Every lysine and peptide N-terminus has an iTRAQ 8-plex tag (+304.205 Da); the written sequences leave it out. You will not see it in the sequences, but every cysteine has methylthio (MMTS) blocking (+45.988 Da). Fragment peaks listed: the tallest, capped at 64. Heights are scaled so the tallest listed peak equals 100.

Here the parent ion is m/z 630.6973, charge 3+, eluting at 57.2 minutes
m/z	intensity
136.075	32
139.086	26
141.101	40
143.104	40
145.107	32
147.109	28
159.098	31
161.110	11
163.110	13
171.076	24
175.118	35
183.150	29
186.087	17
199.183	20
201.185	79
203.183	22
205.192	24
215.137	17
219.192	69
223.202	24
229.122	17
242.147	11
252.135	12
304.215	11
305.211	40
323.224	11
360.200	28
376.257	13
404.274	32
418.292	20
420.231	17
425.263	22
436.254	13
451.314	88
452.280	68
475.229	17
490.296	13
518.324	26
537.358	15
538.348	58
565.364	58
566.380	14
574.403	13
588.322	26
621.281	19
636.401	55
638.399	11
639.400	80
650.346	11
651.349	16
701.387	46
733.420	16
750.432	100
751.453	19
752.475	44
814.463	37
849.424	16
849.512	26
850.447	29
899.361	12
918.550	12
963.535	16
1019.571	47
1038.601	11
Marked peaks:
701.387: y6
814.463: y7
175.118: y1
850.447: b5
360.200: y3
588.322: y5
475.229: y4
651.349: b3
963.535: b6
436.254: b1
Best match: MTNAQIILLIDNAR
Confidence: probable, 90%
PTMs: only the fixed ones
Formula: C75[13C]7H144N23[15N]O24S
Theoretical neutral mass: 1889.0711 Da
Cleavages seen: 10 of 13
From protein: Keratin, type I cytoskeletal 23 (KRT23, Q9C075)
Species: Homo sapiens
Measured neutral mass: 1889.070 Da

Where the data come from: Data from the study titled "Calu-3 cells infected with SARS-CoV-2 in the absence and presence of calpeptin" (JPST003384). The material is from Homo sapiens. Protein cleavage by trypsin. Spectra from TripleTOF 5600.